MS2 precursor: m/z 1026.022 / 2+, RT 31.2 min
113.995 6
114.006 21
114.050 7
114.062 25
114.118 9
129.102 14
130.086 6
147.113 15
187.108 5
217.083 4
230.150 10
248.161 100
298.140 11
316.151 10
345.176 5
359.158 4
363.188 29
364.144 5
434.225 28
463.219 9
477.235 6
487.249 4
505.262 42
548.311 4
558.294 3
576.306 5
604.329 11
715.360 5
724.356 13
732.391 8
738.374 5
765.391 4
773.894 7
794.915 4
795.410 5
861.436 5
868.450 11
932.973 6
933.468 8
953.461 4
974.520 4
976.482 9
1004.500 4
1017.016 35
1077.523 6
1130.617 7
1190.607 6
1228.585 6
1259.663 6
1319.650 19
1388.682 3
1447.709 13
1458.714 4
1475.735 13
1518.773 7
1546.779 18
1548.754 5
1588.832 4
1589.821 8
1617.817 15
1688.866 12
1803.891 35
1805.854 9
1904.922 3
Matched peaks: 129.102 y1-H2O | 130.086 y1-NH3 | 147.113 y1 | 187.108 b2 | 217.083 int SE | 230.150 y2-H2O | 248.161 y2 | 298.140 b3-H2O | 316.151 b3 | 345.176 y3-H2O | 359.158 int AADT | 363.188 y3 | 434.225 y4 | 463.219 b4 | 477.235 int SEFL | 487.249 y5-H2O | 505.262 y5 | 548.311 a5 | 558.294 b5-H2O | 576.306 b5 | 604.329 y6 | 715.360 y7-NH3 | 724.356 b12^2+ | 732.391 y7 | 738.374 y13^2+ | 773.894 b13^2+ | 794.915 y14^2+ | 795.410 y14^2+ M+1 | 861.436 y8 | 868.450 y15^2+ | 932.973 y16^2+ | 933.468 y16^2+ M+1 | 974.520 y9 | 976.482 y17^2+ | 1017.016 precursor-H2O^2+ | 1077.523 b9 | 1130.617 y10 | 1190.607 b10 | 1259.663 y11 | 1319.650 b11 | 1447.709 b12 | 1458.714 y13-NH3 | 1475.735 y13 | 1518.773 a13 | 1546.779 b13 | 1588.832 y14 | 1589.821 a14 | 1617.817 b14 | 1688.866 b15 | 1803.891 b16 | 1904.922 b17
Candidate: VSEFLSEERLEQVAADTK 99%
Modified residues: none
Theoretical neutral mass: 2050.0219 Da
Share of listed intensity explained: 85%
Cleavages seen: 16 of 17
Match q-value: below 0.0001
Order not fixed by the main ion series: S6-E7

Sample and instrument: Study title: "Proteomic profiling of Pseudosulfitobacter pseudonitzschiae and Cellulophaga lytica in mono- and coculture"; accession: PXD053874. Organisms in this study: Cellulophaga lytica and Pseudosulfitobacter pseudonitzschiae. Peptides were generated by digestion with trypsin. The peptide ions were fragmented by HCD; the mass spectrometer was Orbitrap Exploris 480.